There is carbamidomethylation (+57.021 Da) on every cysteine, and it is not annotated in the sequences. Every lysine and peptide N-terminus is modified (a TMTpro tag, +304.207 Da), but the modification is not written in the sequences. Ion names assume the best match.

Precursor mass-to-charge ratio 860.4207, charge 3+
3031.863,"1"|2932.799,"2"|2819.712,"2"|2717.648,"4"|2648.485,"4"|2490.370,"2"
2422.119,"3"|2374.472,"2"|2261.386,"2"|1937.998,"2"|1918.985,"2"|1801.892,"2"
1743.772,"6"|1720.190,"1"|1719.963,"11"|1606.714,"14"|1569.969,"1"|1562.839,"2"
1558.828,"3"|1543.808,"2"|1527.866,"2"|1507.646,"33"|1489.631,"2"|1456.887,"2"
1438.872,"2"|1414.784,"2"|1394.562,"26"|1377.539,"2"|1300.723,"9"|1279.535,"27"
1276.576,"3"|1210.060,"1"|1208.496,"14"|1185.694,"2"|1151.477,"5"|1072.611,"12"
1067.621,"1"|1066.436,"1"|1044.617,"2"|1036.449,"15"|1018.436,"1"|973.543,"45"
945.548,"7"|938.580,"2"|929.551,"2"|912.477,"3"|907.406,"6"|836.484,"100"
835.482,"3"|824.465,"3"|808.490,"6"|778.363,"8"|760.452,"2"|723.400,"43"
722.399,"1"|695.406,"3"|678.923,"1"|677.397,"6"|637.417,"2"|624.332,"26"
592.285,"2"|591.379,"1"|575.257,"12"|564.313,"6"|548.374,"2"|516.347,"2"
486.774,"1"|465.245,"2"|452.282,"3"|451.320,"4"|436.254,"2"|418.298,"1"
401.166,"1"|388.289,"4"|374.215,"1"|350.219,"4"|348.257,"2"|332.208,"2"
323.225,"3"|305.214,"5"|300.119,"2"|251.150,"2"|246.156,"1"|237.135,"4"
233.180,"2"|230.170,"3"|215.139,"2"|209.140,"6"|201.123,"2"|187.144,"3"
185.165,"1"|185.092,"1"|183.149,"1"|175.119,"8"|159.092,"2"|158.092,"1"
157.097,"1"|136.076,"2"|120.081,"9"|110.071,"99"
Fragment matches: y1+ +R 175.12 | y2+ +A 246.16 | y3+ +Q 374.22 | y4+ +W[Dioxidation] 592.29 | y5+ +W 778.36 | y6+ +E 907.41 | y7+ +E 1036.45 | y8+ +D 1151.48 | y9+ +G 1208.50 | y10+ +A 1279.54 | y11+ +D 1394.56 | y12+ +I 1507.65 | y13+ +V 1606.71 | y14+ +H 1743.77 | b1+ +F 452.28 | b3+ +GD 624.33 | b4+ +V 723.40 | b5+ +L 836.48 | b6+ +H 973.54 | b7+ +V 1072.61 | b8+ +I 1185.69 | b9+ +D 1300.72 | b12+ +AGD 1543.81 | b14+ +EE 1801.89 | y1-NH3+ 158.09 | y4-NH3+ 575.26 | y7-H2O+ 1018.44 | y11-NH3+ 1377.54 | y12-H2O+ 1489.63 | a4+ 695.41 | a5+ 808.49 | a6+ 945.55 | a7+ 1044.62 | int HV-CO 209.14 | int HV 237.14 | int LH 251.15 | int VLH 350.22 | int DVLH 465.25 | Imm-H 110.07 | Imm-F 120.08 | Imm-W 159.09 | cleaved tag 305.21
Potential peptides:
  FGDVLHVIDAGDEEWW[Dioxidation]QAR (90%)
Modified residues: dioxidation on W16
Chemical formula: C110[13C]7H168N28[15N]2O36
Theoretical neutral mass: 2578.2413 Da
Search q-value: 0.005
Stretches of unproven order: G2-D3

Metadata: Species sampled: Rattus norvegicus. The protein sample was treated with trypsin for digestion. The instrument in this experiment was Q Exactive HF.